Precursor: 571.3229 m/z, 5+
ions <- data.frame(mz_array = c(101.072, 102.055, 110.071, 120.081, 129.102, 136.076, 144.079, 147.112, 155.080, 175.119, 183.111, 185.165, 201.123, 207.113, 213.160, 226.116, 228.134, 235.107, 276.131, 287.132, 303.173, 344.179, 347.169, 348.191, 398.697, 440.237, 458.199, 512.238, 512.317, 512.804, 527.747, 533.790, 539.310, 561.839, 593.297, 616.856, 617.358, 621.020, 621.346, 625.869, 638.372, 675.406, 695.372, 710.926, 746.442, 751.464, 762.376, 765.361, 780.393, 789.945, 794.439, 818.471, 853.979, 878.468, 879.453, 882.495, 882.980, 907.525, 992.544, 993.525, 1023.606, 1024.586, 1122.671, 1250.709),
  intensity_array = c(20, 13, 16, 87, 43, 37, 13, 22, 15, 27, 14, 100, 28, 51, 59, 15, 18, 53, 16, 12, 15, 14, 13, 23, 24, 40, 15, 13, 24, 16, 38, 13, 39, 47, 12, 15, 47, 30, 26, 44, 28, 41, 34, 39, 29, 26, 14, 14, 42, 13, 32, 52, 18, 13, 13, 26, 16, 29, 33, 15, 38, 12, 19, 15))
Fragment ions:
y1	175.12
y2	303.17
y3	440.24
y4	539.31
y5	638.37
y6	751.46
y8	1023.61
y9	1122.67
y9^2	561.84
y10^2	625.87
y11^2	675.41
y12^2	710.93
y13^2	746.44
y14^2	789.95
y15^2	818.47
y16^2	853.98
y17^2	882.50
y18^3	621.02
b2	213.16
b10	992.54
y5-17	621.35
y10-18^2	616.86
y10-17^2	617.36
a2	185.17
internal PG	155.08
internal SL-18	183.11
internal SL	201.12
internal PGA	226.12
internal VQ	228.13
imm Q	101.07
imm H	110.07
Sequence: VLLGAHSLSNPGAGSAAVQVSK[Carbamidomethyl]LVVHQR (confidence 75%)
Neutral mass: 2851.578 Da

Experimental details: The sample derives from Mus musculus. Membrane preparations extracted with 100 mM Na2CO3 pH 11, pellets solubilized in ComplexioLyte91, short SDS-PAGE, in-gel tryptic digestion; nanoLC C18 reversed-phase, LTQ Orbitrap XL (also Q Exactive HF-X), label-free quantification. Recorded for this sample: genotype: wild type; material: spleen; extract: integral membrane fraction (carbonate-extracted); time: adult. Protein digestion was performed with trypsin.